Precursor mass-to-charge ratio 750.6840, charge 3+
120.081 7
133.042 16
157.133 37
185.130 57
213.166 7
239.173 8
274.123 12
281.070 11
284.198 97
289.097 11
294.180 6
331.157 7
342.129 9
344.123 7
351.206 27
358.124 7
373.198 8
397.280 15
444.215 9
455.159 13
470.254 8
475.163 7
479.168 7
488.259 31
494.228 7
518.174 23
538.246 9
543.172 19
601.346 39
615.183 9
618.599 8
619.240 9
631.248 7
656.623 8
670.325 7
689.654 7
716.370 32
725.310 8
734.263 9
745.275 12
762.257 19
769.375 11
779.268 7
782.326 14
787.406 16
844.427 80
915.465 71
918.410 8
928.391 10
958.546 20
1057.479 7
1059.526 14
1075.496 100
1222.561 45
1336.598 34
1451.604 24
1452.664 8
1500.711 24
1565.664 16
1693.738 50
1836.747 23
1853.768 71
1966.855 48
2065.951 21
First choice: AIVIC[Carbamidomethyl]GANDNFC[Carbamidomethyl]AGADIHGFK
ID confidence: 0.99
Modified residues: carbamidomethylation on C5 and carbamidomethylation on C12
Formula: C97H148N28O30S2
Precursor mass error: -2.5 ppm
Bonds covered: 17 of 20
Measured neutral mass: 2249.030 Da
Fragment ions: {"y2": 294.180, "y3": 351.206, "y4": 488.259, "y5": 601.346, "y6": 716.370, "y7": 787.406, "y8": 844.427, "y9": 915.465, "y10": 1075.496, "y10^2": 538.246, "y11": 1222.561, "y12": 1336.598, "y13": 1451.604, "y14": 1565.664, "y16": 1693.738, "y17": 1853.768, "y18": 1966.855, "y19": 2065.951, "b2": 185.130, "b3": 284.198, "b4": 397.280, "y4-H2O": 470.254, "y10-H2O": 1057.479, "y17-NH3": 1836.747, "a2": 157.133, "int(IC[Carbamidomethyl])": 274.123, "int(C[Carbamidomethyl]GA)": 289.097, "int(NDN)": 344.123, "F immonium": 120.081, "C(cam) immonium": 133.042}

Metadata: The peptides result from digestion with trypsin.